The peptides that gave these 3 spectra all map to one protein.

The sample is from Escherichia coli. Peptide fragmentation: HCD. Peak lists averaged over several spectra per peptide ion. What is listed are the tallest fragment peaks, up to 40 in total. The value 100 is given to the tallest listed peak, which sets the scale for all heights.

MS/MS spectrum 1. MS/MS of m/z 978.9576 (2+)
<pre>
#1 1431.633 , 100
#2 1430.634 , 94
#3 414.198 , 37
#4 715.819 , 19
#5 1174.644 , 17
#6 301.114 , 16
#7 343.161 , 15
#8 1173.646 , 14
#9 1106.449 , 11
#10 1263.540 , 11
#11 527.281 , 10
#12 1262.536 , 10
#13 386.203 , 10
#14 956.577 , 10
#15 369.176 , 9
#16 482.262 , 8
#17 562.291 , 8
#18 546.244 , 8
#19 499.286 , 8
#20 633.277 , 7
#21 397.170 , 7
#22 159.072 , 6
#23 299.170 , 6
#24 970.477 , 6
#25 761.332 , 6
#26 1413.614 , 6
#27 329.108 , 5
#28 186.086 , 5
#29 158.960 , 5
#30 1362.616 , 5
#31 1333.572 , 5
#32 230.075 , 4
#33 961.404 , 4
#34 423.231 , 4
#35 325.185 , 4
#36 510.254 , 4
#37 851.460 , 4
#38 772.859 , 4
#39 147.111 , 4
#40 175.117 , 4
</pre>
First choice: LDNALPAGVESEQSPNC(cam)R
ID confidence: confident, 99%
Other contenders: none
Fragment assignments: y1 = 175.117 | int NA = 186.086 | int DN = 230.075 | int NAL = 299.170 | int DNA = 301.114 | int PAGV = 325.185 | b3 = 343.161 | a4 = 386.203 | b4-NH3 = 397.170 | b4 = 414.198 | a5 = 499.286 | b5-NH3 = 510.254 | b5 = 527.281 | y4 = 546.244 | y5 = 633.277 | y13^2 = 715.819 | y6 = 761.332 | b9 = 851.460 | y9 = 1106.449 | y11 = 1262.536 | y11 M+1 = 1263.540 | y12 = 1333.572 | y13-NH3 = 1413.614 | y13 = 1430.634 | y13 M+1 = 1431.633

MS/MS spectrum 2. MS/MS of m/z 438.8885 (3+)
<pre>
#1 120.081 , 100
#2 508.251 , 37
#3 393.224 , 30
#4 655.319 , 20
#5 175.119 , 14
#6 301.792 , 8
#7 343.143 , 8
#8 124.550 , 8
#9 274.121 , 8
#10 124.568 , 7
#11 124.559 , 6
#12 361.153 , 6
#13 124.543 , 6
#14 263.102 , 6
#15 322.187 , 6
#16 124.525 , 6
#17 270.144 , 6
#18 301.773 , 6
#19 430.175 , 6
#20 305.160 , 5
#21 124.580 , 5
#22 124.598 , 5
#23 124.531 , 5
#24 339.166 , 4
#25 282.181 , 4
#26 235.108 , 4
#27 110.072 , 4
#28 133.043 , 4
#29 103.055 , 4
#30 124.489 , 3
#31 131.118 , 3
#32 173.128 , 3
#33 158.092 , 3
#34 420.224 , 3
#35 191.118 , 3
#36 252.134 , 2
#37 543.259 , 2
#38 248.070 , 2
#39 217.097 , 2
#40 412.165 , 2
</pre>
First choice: LC(cam)SLSVFDAFR
ID confidence: confident, 99%
Other contenders: none
Fragment assignments: F immonium = 120.081 | C(cam) immonium = 133.043 | y1-NH3 = 158.092 | y1 = 175.119 | int FD-CO = 235.108 | int C(cam)S = 248.070 | int FD = 263.102 | b2 = 274.121 | y2-NH3 = 305.160 | y2 = 322.187 | b3-H2O = 343.143 | b3 = 361.153 | y3 = 393.224 | y4 = 508.251 | b5-H2O = 543.259 | y5 = 655.319

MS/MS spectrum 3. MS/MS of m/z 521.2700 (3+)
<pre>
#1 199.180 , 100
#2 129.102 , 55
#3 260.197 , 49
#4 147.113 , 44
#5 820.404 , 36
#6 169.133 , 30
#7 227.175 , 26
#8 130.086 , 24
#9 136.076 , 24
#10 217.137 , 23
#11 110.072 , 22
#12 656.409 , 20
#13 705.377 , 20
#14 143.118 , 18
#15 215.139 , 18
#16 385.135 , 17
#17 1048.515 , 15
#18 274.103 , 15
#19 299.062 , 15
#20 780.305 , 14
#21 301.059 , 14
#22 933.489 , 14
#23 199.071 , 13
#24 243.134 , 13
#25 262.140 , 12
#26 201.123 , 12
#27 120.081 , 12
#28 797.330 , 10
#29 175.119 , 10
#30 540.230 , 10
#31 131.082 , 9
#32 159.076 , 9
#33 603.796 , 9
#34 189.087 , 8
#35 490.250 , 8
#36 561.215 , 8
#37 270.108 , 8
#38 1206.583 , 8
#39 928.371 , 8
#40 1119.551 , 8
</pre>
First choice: LLESADIDSKDDLK
ID confidence: confident, 99%
Other contenders: none
Fragment assignments: y1-H2O = 129.102 | y1-NH3 = 130.086 | int SA-CO = 131.082 | y1 = 147.113 | int SA = 159.076 | a2 = 199.180 | int LE-CO = 215.139 | b2 = 227.175 | int LE = 243.134 | y2 = 260.197 | int SAD = 274.103 | y4 = 490.250 | y11^2 = 603.796 | y6 = 705.377 | y7 = 820.404 | y8 = 933.489 | y9 = 1048.515 | y10 = 1119.551 | y11 = 1206.583

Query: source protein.
Anthranilate synthase component 1 (trpE, P00895).

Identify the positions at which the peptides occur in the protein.
LLESADIDSKDDLK (37-50), LDNALPAGVESEQSPNCR (84-101), LCSLSVFDAFR (118-128).

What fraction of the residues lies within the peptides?
Covered: 43 of 520 residues = 8%.